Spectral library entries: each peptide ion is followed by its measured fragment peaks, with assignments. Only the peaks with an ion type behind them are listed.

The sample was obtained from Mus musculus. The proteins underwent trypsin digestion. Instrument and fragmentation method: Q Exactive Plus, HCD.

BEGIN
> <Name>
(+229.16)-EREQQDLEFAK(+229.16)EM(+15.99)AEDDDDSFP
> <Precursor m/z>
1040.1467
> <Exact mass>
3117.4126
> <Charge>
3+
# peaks
102.055/4 <imm(E)>
116.071/100 <y1>
120.081/98 <imm(F)>
203.066/3 <internal DS>
230.170/33 <cleaved tag>
231.061/4 <internal DD>
244.093/3 <internal QD>
263.139/22 <y2>
322.682/4 <b3^2+>
331.217/3 <a1>
359.212/6 <b1>
386.711/4 <b4^2+>
450.740/4 <b5^2+>
508.254/75 <b6^2+>
515.313/4 <b2>
564.797/7 <b7^2+>
629.318/20 <b8^2+>
702.851/8 <b9^2+>
738.367/4 <b10^2+>
738.867/4 <b10^2+ iso1>
755.386/5 <b4-17>
917.000/13 <b11^2+>
981.516/5 <b12^2+>
982.021/11 <b12^2+ iso1>
998.470/5 <b6-17>
1015.499/15 <b6>
1257.622/7 <b8>
END
P(correct): 90%

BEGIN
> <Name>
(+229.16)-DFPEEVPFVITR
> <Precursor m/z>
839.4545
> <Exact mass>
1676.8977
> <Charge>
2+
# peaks
120.081/28 <imm(F)>
158.092/10 <y1-17>
175.118/44 <y1>
230.170/82 <cleaved tag>
259.139/12 <y2-17>
276.166/7 <y2>
344.195/27 <internal VPF>
345.196/100 <b1>
356.142/12 <internal PEE>
389.249/6 <y3>
455.212/6 <internal PEEV>
457.277/4 <internal PFVI>
464.270/28 <a2>
492.264/34 <b2>
715.412/5 <y6-17>
718.357/9 <b4>
732.439/21 <y6>
819.405/8 <a5>
831.506/16 <y7>
847.400/40 <b5>
918.475/5 <a6>
946.469/31 <b6>
960.549/8 <y8>
1089.593/5 <y9>
1186.643/34 <y10>
1190.592/7 <b8>
1333.712/25 <y11>
END
P(correct): 99%

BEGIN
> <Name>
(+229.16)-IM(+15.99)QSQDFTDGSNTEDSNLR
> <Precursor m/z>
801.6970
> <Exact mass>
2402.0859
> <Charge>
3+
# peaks
101.071/9 <imm(Q)>
102.055/5 <imm(E)>
120.080/100 <imm(F)>
145.060/7 <internal GS>
158.091/11 <y1-17>
173.055/5 <internal DG>
175.118/51 <y1>
198.086/12 <internal QS-18>
199.070/8 <internal TD-18>
202.081/9 <internal SN>
216.097/13 <internal QS>
217.081/12 <internal TD>
230.169/42 <cleaved tag>
231.112/5 <internal FT-18>
235.106/19 <internal DF-28>
244.091/13 <internal QD>
249.122/8 <internal FT>
263.101/6 <internal DF>
271.175/8 <y2-17>
288.201/8 <y2>
315.257/20 <a1>
331.124/8 <internal SQD>
343.252/32 <b1>
346.138/10 <internal DFT-18>
364.147/6 <internal DFT>
385.218/5 <y3-17>
402.244/5 <y3>
426.289/11 <b2-64>
489.276/57 <y4>
490.286/38 <b2>
554.348/14 <b3-64>
590.349/8 <a3>
604.302/29 <y5>
618.345/35 <b3>
641.377/8 <b4-64>
687.364/4 <b4-18>
705.377/20 <b4>
715.332/4 <y6-18>
733.343/29 <y6>
769.441/5 <b5-64>
805.438/7 <a5>
833.435/17 <b5>
834.384/23 <y7>
884.461/38 <b6-64>
931.413/10 <y8-17>
948.457/55 <b6>
1031.529/6 <b7-64>
1035.462/11 <y9>
1074.471/5 <y10-18>
1075.467/6 <y10-17>
1092.484/25 <y10>
1095.527/8 <b7>
1189.495/5 <y11-18>
1190.488/5 <y11-17>
1207.512/20 <y11>
1291.529/5 <y12-17>
1308.558/12 <y12>
END
P(correct): 99%

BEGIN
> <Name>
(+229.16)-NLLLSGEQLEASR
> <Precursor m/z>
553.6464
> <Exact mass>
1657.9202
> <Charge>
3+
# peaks
101.071/12 <imm(Q)>
102.055/23 <imm(E)>
112.087/5 <imm(R-17)>
117.066/3 <internal SG-28>
141.065/6 <internal AS-18>
145.060/10 <internal SG>
158.092/12 <y1-17>
159.076/10 <internal AS>
173.128/3 <internal LS-28>
175.118/33 <y1>
183.112/5 <internal LS-18>
187.071/17 <internal GE>
201.086/3 <internal EA>
201.123/3 <internal LS>
230.169/63 <cleaved tag>
240.097/8 <internal EQ-18>
243.133/6 <internal LE>
245.124/9 <y2-17>
258.108/4 <internal EQ>
262.150/9 <y2>
274.102/11 <internal SGE>
297.118/3 <internal GEQ-18>
315.129/4 <internal GEQ>
315.176/3 <y3-18>
316.161/5 <y3-17>
316.218/4 <a1>
333.187/29 <y3>
343.184/5 <y6-18^2+>
344.212/44 <b1>
429.301/23 <a2>
444.220/5 <y4-18>
457.296/100 <b2>
462.229/35 <y4>
542.384/10 <a3>
570.380/86 <b3>
575.313/29 <y5>
683.463/26 <b4>
685.359/3 <y6-18>
686.345/10 <y6-17>
770.492/10 <b5>
809.503/4 <b6-18>
827.515/6 <b6>
832.411/3 <y7>
889.433/9 <y8>
956.554/4 <b7>
976.466/12 <y9>
END
P(correct): 99%